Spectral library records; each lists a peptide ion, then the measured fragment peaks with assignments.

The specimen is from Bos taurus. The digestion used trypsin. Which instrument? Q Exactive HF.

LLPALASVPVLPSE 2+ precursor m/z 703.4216
101.071[0.038]|102.055[0.045] = Imm-E|110.072[0.046]|120.081[0.350]|129.103[0.063]|130.087[0.034]
136.076[0.123]|143.118[0.058]|147.113[0.044]|157.097[0.070]|159.092[0.039]|169.097[0.078]
169.134[0.041]|171.113[0.076]|175.119[0.067]|183.149[0.043]|185.092[0.268]|197.129[0.099]
199.181[0.070] = a2|201.124[0.032]|211.144[0.055]|212.967[0.052]|215.139[0.028]|227.175[0.052] = b2
229.120[0.030]|235.091[0.168] = y2|249.161[0.039]|258.145[0.028] = internal ASV|274.188[0.114]|279.135[0.041]
282.181[0.184] = internal LPA|310.212[0.091] = internal PVL|314.138[0.062] = y3-H2O|318.690[0.031]|325.223[0.028]|332.145[1.000] = y3
337.186[0.039]|353.219[0.214] = internal PALA|395.264[0.081] = b4|422.240[0.045]|429.249[0.027]|440.252[0.042] = internal PALAS
445.230[0.102] = y4|450.272[0.062]|466.302[0.059]|478.302[0.039]|521.306[0.094]|536.382[0.027]
539.321[0.062] = internal PALASV|563.355[0.055]|579.387[0.042] = b6|634.395[0.063]|641.350[0.113] = y6|652.406[0.059]
676.438[0.048]|716.395[0.034]|717.398[0.060]|747.479[0.051] = b8-H2O|765.490[0.029] = b8|829.492[0.057]
830.488[0.084]|1000.585[0.059]|1087.616[0.063]|1234.681[0.029]
Reliability: 98%

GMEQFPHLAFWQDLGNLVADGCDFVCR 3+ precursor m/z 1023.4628
228.133[0.056]|229.116[0.040]|235.118[0.052]|240.098[0.073]|244.093[0.051]|258.108[0.068]
285.156[0.106]|303.558[0.049]|315.144[0.041]|334.155[0.038]|357.173[0.037]|419.239[0.048]
430.170[0.050]|446.169[0.040] = b4|513.266[0.049]|566.308[0.053]|593.231[0.061] = b5|646.277[0.040]
752.376[0.060]|794.357[0.036] = b13^2|797.304[0.493]|799.318[0.074] = y7|827.365[0.045] = b7|842.387[0.052] = b14-NH3^2
899.443[0.044]|912.324[0.282]|927.912[0.043] = b16-NH3^2|936.429[0.056] = b16^2|940.432[0.047] = b8|970.464[0.040]
983.366[1.000]|984.970[0.046]|992.962[0.081] = b17^2|995.470[0.077]|1011.474[0.124] = b9|1014.540[0.041]
1082.436[0.795]|1092.447[0.044]|1108.526[0.039]|1140.574[0.039]|1142.537[0.081]|1143.524[0.060]
1158.546[0.123] = b10|1165.560[0.044]|1195.523[0.153]|1238.560[0.040] = y22^2|1278.607[0.039]|1279.608[0.042]
1280.609[0.047]|1309.570[0.107]|1311.635[0.051]|1344.617[0.102] = b11|1346.627[0.043] = b24^2|1349.579[0.060]
1366.581[0.276]|1392.692[0.056]|1393.670[0.049]|1472.671[0.057] = b12|1473.650[0.037]|1479.663[0.046]
1587.699[0.062] = b13|1588.702[0.070] = b13 isotope|1594.696[0.051]|1700.781[0.052] = b14
Reliability: 99%

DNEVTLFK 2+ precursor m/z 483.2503
70.029[0.075]|70.066[0.136]|72.081[0.409] = Imm-V|74.060[0.065] = Imm-T|84.045[0.086] = Imm-E-H2O|84.081[0.223] = Imm-K-NH3
86.097[0.811] = Imm-L/I|87.055[0.101] = Imm-N|88.040[0.656] = a1|101.071[0.050]|102.055[0.150] = Imm-E|110.071[0.134]
120.081[0.222] = Imm-F|129.102[0.365] = y1-H2O|130.086[0.245] = y1-NH3|136.075[0.078]|143.045[0.082]|147.113[0.615] = y1
159.091[0.123]|170.058[0.099]|173.128[0.385] = internal VT-CO|175.118[0.059]|183.112[0.052] = internal VT-H2O|185.055[0.372]
185.165[0.078]|187.144[0.156] = internal TL-CO|195.040[0.235]|199.180[0.064]|201.124[0.124] = internal VT|202.082[0.203] = a2
212.067[0.233] = b2-H2O|212.958[0.089]|213.050[0.371] = b2-NH3|215.139[0.210] = internal TL|230.077[0.740] = b2|233.164[0.045]
244.091[0.065] = internal NE|272.174[0.084]|276.172[0.104] = y2-H2O|294.181[0.932] = y2|296.087[0.054]|296.196[0.088]
308.124[0.058]|312.154[0.067] = internal EVT-H2O|324.080[0.089]|330.164[0.055] = internal EVT|341.107[0.048] = b3-H2O|342.093[0.242] = b3-NH3
359.119[0.224] = b3|362.208[0.047] = internal TLF|377.146[0.122]|395.156[0.437]|407.265[0.282] = y3|413.166[0.439]
425.239[0.046]|441.160[0.061] = b4-NH3|508.227[0.046]|508.312[1.000] = y4|524.199[0.048]|607.381[0.454] = y5
718.413[0.083] = y6-H2O|736.420[0.317] = y6|737.436[0.105]|843.418[0.048]
Reliability: 99%

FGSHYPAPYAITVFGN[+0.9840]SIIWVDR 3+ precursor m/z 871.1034
187.144[0.047] = internal IT-CO|197.128[0.156] = internal IT-H2O|201.124[0.086] = internal TV|215.139[0.107] = internal IT|219.150[0.046]|233.129[0.060] = internal YP-CO
261.123[0.081] = internal YP|268.165[0.183]|290.145[0.110] = y2|332.160[0.159] = internal YPA|389.215[0.108] = y3|429.196[0.175]
445.244[0.048] = internal PYAI|458.260[0.058]|472.716[0.063]|496.734[0.105]|510.733[0.174] = b9^2|528.280[0.130]
532.254[0.090]|546.250[0.492] = b10^2|558.274[0.064]|564.257[0.087] = a5|575.293[0.268] = y4|587.773[0.081]
592.249[0.268] = b5|602.793[0.111] = b11^2|604.308[0.044] = y10^2|637.300[0.049]|644.309[0.375] = b12-H2O^2|653.317[0.179] = b12^2
688.378[0.195] = y5|693.847[0.054] = b13-H2O^2|696.367[0.052]|760.340[0.339] = b7|801.461[0.118] = y6|813.770[0.061]
831.383[0.045]|888.494[0.505] = y7|890.488[0.055]|921.496[0.154]|944.426[0.080]|987.507[0.056]
1003.519[0.355] = y8|1020.452[0.229] = b9|1042.524[0.051] = y9-H2O|1058.512[0.048]|1060.540[1.000] = y9|1063.523[0.096]
1091.493[0.475] = b10|1120.691[0.048]|1171.584[0.056]|1172.575[0.062]|1174.539[0.072]|1175.557[0.046]
1189.595[0.047] = y10-H2O|1190.591[0.064] = y10-NH3|1204.573[0.125] = b11|1207.609[0.971] = y10|1284.668[0.058]|1287.614[0.177] = b12-H2O
1305.613[0.052] = b12|1306.669[0.207] = y11|1404.693[0.056] = b13|1407.730[0.167] = y12
Reliability: 99%

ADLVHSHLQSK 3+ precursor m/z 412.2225
86.097[1.000] = Imm-L/I|88.040[0.037] = Imm-D|101.071[0.034] = Imm-Q|102.055[0.037]|110.071[0.381] = Imm-H|115.087[0.080]
120.081[0.574]|129.102[0.157] = y1-H2O|130.086[0.052] = y1-NH3|136.076[0.055]|141.066[0.312]|141.102[0.092]
147.113[0.115] = y1|159.077[0.229] = a2|159.092[0.110]|166.061[0.052]|175.119[0.083]|185.165[0.127]
187.071[0.168] = b2|201.123[0.112] = internal DL-CO|216.135[0.039] = y2-H2O|225.098[0.086] = internal HS|229.118[0.111] = internal DL|234.146[0.166] = y2
237.135[0.094] = internal VH|239.115[0.039]|254.149[0.035]|275.125[0.089]|275.170[0.047]|288.203[0.079]
300.158[0.055] = b3|314.135[0.039]|324.140[0.034]|324.178[0.036]|329.167[0.063]|338.177[0.063]
341.166[0.058]|345.177[0.050] = y3-NH3|350.221[0.039] = internal LVH|353.685[0.043]|362.204[0.044] = y3|375.696[0.035]
388.256[0.045]|388.702[0.048]|397.709[0.038]|398.208[0.050]|409.717[0.155] = y7-H2O^2|418.722[0.406] = y7^2
437.234[0.063] = b8^2|439.226[0.035]|459.250[0.045] = y8-H2O^2|461.203[0.039]|465.244[0.045] = internal DLVH|468.255[0.189] = y8^2
475.288[0.051] = y4|524.798[0.107] = y9^2|554.257[0.065]|574.300[0.043]|582.310[0.176] = y10^2|612.347[0.085] = y5
682.348[0.036] = y6-NH3|691.315[0.041]|699.380[0.205] = y6|836.433[0.128] = y7
Reliability: 99%